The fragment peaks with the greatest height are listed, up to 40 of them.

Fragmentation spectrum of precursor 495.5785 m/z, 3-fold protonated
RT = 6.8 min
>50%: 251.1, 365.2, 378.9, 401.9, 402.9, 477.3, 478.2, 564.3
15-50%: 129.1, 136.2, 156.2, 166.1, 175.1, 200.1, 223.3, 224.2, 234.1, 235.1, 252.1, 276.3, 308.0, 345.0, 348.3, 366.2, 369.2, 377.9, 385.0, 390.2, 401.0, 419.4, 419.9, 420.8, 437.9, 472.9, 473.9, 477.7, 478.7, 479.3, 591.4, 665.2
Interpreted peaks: {"y(1)": 175.1, "y(2)": 276.3, "y(3)": 390.2, "y(4)": 477.3, "y(5)": 564.3, "y(6)": 665.2, "b(2)": 251.1, "b(3)": 365.2, "b(3) iso1": 366.2}
Interpretation: LHNINNNTSSNTR
Confidence: confident, 99%
Matched intensity: 33%
Bond coverage: 8 of 12
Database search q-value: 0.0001
Residues the ladder does not order: L1-H2, I4-N7

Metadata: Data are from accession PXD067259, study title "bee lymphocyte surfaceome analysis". The material is from Apis mellifera. Sample details: material: hemocytes; extract: cell-surface tryptic shaving peptides. The protease here was trypsin. Recorded with HCD fragmentation (instrument: Orbitrap Exploris 240). Expect fragment mass errors of up to 0.5 m/z.